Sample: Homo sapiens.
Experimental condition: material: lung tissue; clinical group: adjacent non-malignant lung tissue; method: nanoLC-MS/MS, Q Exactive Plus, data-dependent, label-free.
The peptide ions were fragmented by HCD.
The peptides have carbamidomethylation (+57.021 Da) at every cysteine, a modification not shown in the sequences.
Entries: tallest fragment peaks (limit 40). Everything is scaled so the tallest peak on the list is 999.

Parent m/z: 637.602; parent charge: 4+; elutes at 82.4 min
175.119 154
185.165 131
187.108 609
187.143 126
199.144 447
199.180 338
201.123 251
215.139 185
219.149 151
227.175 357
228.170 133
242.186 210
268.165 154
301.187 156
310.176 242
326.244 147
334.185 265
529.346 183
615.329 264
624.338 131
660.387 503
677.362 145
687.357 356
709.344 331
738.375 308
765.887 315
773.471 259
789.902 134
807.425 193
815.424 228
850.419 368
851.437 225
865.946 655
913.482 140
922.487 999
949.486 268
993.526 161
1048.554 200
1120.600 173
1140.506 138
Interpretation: YRVVSVLTVLHQDWLNGKEYK - 0.90
PTMs: none | Formula: C118H183N31O32 | Theoretical neutral mass: 2546.3645 Da | Intensity explained: 35% | Cleavages seen: 9 of 20 | Observed mass: 2546.379 Da | Order not shown by the fragments: Y1-V4, S5-V6, H11-L15, G17-E19, Y20-K21
Peak assignments:
m/z 310.176: y2
m/z 624.338: y5
m/z 738.375: y6
m/z 709.344: y11(2+)
m/z 765.887: y12(2+)
m/z 815.424: y13(2+)
m/z 865.946: y14(2+)
m/z 922.487: y15(2+)
m/z 615.329: y15(3+)
m/z 677.362: y17(3+)
m/z 913.482: y15-H2O(2+)